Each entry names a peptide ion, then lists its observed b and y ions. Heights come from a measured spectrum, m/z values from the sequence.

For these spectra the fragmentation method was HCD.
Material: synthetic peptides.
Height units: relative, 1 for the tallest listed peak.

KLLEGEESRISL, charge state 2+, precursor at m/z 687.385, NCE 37
132.102/0.020 [y(1)];219.134/0.037 [y(2)];242.186/0.107 [b(2)];355.270/0.093 [b(3)];484.313/0.029 [b(4)];488.319/0.025 [y(4)];
521.780/0.046 [b(9)^2];541.334/0.006 [b(5)];575.351/0.227 [y(5)];578.322/0.006 [b(10)^2];621.838/0.022 [b(11)^2];670.377/0.015 [b(6)];
704.394/0.159 [y(6)];799.420/0.015 [b(7)];833.436/0.069 [y(7)];886.452/0.019 [b(8)];890.458/0.726 [y(8)];1019.500/0.724 [y(9)];
1042.553/0.009 [b(9)];1132.584/1.000 [y(10)];1245.668/0.441 [y(11)]

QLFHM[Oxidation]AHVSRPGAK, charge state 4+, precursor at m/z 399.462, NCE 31
147.113/0.448 [y(1)];186.616/0.027 [y(4)^2];218.150/0.041 [y(2)];242.150/0.050 [b(2)];275.171/0.033 [y(3)];284.500/0.301 [y(8)^3];
308.179/0.333 [y(9)^3];308.182/0.333 [y(6)^2];357.716/0.633 [y(7)^2];372.224/0.391 [y(4)];402.877/0.506 [y(11)^3];426.246/0.622 [y(8)^2];
451.900/0.292 [y(12)^3];461.764/0.345 [y(9)^2];483.579/0.124 [b(13)^3];489.594/0.036 [y(13)^3];526.277/0.103 [b(4)];528.325/0.047 [y(5)];
535.282/0.295 [y(10)^2];603.812/0.174 [y(11)^2];615.357/1.000 [y(6)];714.426/0.656 [y(7)];851.485/0.058 [y(8)];922.522/0.044 [y(9)]

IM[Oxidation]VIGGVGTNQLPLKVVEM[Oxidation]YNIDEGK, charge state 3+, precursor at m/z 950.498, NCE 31
147.113/0.070 [y(1)];204.134/0.124 [y(2)];261.127/1.000 [b(2)];333.177/0.164 [y(3)];360.195/0.788 [b(3)];448.204/0.224 [y(4)];
473.279/0.087 [b(4)];561.288/0.082 [y(5)];587.322/0.027 [b(6)];675.331/0.063 [y(6)];825.924/0.041 [y(14)^2];838.394/0.033 [y(7)];
985.430/0.046 [y(8)];1082.551/0.082 [y(19)^2];1114.472/0.061 [y(9)];1160.596/0.052 [y(21)^2];1189.107/0.139 [y(22)^2];1245.649/0.064 [y(23)^2];
1295.183/0.042 [y(24)^2];1296.698/0.055 [b(13)];1312.609/0.060 [y(11)];1650.841/0.064 [y(14)]

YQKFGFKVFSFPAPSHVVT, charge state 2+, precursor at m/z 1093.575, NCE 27
110.071/0.205 [Imm-H];292.129/0.938 [b(2)];420.224/0.234 [b(3)];455.261/0.377 [y(4)];567.293/0.498 [b(4)];624.314/0.100 [b(5)];
639.346/0.910 [y(6)];771.382/0.300 [b(6)];807.436/1.000 [y(8)];899.477/0.205 [b(7)];934.978/0.451 [b(16)^2];954.504/0.283 [y(9)];
984.512/0.419 [b(17)^2];998.546/0.333 [b(8)];1034.046/0.151 [b(18)^2];1145.614/0.162 [b(9)];1188.605/0.320 [y(11)];1232.646/0.219 [b(10)];
1287.673/0.247 [y(12)];1379.715/0.480 [b(11)];1415.768/0.186 [y(13)];1547.805/0.290 [b(13)]

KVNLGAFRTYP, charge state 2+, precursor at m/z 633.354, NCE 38
116.071/0.247 [y(1)];228.171/0.128 [b(2)];279.134/0.054 [y(2)];342.214/0.057 [b(3)];443.767/0.019 [b(8)^2];455.298/0.031 [b(4)];
536.283/0.057 [y(4)];575.822/0.024 [b(10)^2];583.356/0.022 [b(6)];683.351/0.105 [y(5)];730.425/0.013 [b(7)];754.388/0.122 [y(6)];
811.410/0.891 [y(7)];924.494/0.375 [y(8)];1038.537/1.000 [y(9)];1137.605/0.409 [y(10)]

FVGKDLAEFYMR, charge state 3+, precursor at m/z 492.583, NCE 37
175.119/0.594 [y(1)];247.144/0.157 [b(2)];306.159/0.396 [y(2)];432.261/0.018 [b(4)];469.223/0.829 [y(3)];547.287/0.111 [b(5)];
586.792/0.026 [y(9)^2];615.303/0.027 [y(10)^2];616.291/1.000 [y(4)];660.372/0.064 [b(6)];731.409/0.060 [b(7)];745.334/0.733 [y(5)];
816.371/0.662 [y(6)];860.451/0.051 [b(8)];929.455/0.456 [y(7)];1044.482/0.731 [y(8)]

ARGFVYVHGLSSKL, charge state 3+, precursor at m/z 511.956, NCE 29
132.102/0.480 [y(1)];228.146/0.038 [b(2)];260.197/0.155 [y(2)];347.229/0.120 [y(3)];347.687/0.072 [b(6)^2];371.216/0.625 [y(7)^2];
397.221/0.033 [b(7)^2];420.751/0.059 [y(8)^2];432.235/0.058 [b(4)];434.261/0.120 [y(4)];465.751/0.580 [b(8)^2];494.262/1.000 [b(9)^2];
531.304/0.328 [b(5)];547.345/0.071 [y(5)];550.804/0.531 [b(10)^2];551.816/0.054 [y(10)^2];594.320/0.403 [b(11)^2];604.366/0.521 [y(6)];
637.836/0.271 [b(12)^2];653.861/0.022 [y(12)^2];694.367/0.549 [b(6)];701.883/0.408 [b(13)^2];741.425/0.279 [y(7)];793.436/0.858 [b(7)];
840.494/0.040 [y(8)];930.494/0.087 [b(8)];987.516/0.018 [b(9)];1100.600/0.018 [b(10)];1187.632/0.030 [b(11)]

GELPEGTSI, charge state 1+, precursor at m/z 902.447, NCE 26
187.071/0.010 [b(2)];219.134/0.007 [y(2)];300.155/0.034 [b(3)];320.182/0.003 [y(3)];377.203/0.011 [y(4)];397.208/0.028 [b(4)];
506.246/0.006 [y(5)];526.251/0.038 [b(5)];583.272/0.045 [b(6)];603.298/1.000 [y(6)];684.320/0.150 [b(7)];716.383/0.145 [y(7)];
771.352/0.076 [b(8)]

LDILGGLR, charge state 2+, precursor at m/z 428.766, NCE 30
175.119/0.076 [y(1)];229.118/0.378 [b(2)];258.169/0.007 [y(5)^2];288.203/0.006 [y(2)];314.711/0.020 [y(6)^2];342.202/0.198 [b(3)];
345.224/0.069 [y(3)];402.246/1.000 [y(4)];455.286/0.006 [b(4)];515.330/0.919 [y(5)];628.414/0.583 [y(6)];743.441/0.446 [y(7)]

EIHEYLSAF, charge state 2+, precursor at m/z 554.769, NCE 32
166.086/1.000 [y(1)];237.123/0.191 [y(2)];380.193/0.183 [b(3)];509.235/0.317 [b(4)];672.299/0.281 [b(5)];785.383/0.158 [b(6)];
872.415/0.107 [b(7)]

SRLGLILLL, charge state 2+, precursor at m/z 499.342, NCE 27
132.102/0.138 [y(1)];245.186/0.217 [y(2)];320.711/0.032 [b(6)^2];377.253/0.061 [b(7)^2];433.795/0.037 [b(8)^2];527.330/0.051 [b(5)];
640.414/0.450 [b(6)];753.498/1.000 [b(7)];866.582/0.299 [b(8)]

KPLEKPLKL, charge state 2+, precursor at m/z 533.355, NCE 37
132.102/0.078 [y(1)];226.155/0.249 [b(2)];260.197/0.717 [y(2)];339.239/1.000 [b(3)];373.281/0.089 [y(3)];403.760/0.295 [b(7)^2];
467.808/0.142 [b(8)^2];468.282/0.784 [b(4)];469.308/0.357 [y(8)^2];470.334/0.866 [y(4)];596.377/0.409 [b(5)];598.429/0.300 [y(5)];
727.471/0.303 [y(6)];806.513/0.563 [b(7)];840.555/0.418 [y(7)];937.608/0.927 [y(8)]